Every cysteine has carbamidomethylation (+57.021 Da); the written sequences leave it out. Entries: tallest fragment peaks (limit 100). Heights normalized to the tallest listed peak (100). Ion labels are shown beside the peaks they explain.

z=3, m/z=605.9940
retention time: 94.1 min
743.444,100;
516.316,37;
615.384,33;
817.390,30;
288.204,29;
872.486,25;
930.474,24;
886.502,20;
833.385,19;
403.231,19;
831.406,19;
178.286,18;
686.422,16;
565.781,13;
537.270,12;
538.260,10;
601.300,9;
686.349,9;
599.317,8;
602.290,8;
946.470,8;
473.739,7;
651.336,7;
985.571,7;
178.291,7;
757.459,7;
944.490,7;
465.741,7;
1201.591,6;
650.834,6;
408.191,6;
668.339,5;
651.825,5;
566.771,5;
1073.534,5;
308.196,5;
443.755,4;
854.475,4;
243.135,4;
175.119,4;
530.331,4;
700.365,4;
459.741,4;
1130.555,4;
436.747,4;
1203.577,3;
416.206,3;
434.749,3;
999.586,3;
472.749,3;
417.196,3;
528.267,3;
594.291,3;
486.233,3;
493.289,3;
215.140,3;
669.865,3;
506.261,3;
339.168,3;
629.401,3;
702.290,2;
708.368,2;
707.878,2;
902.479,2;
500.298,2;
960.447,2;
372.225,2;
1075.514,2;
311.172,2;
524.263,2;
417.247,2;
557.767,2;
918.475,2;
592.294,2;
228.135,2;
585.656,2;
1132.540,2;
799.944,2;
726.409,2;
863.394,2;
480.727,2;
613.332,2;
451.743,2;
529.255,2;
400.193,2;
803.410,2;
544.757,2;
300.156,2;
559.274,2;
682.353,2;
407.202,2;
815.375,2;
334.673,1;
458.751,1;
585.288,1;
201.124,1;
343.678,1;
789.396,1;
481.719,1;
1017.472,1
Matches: unidentified
Neutral mass: 1814.960 Da

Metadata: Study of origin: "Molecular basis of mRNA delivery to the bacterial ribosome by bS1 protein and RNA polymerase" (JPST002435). Derived from Escherichia coli. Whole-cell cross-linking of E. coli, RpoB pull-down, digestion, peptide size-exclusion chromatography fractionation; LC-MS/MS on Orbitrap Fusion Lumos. Conditions of this sample: fraction: peptide SEC fraction 9. The proteins had been digested by trypsin. Instrument: Orbitrap Fusion Lumos, HCD.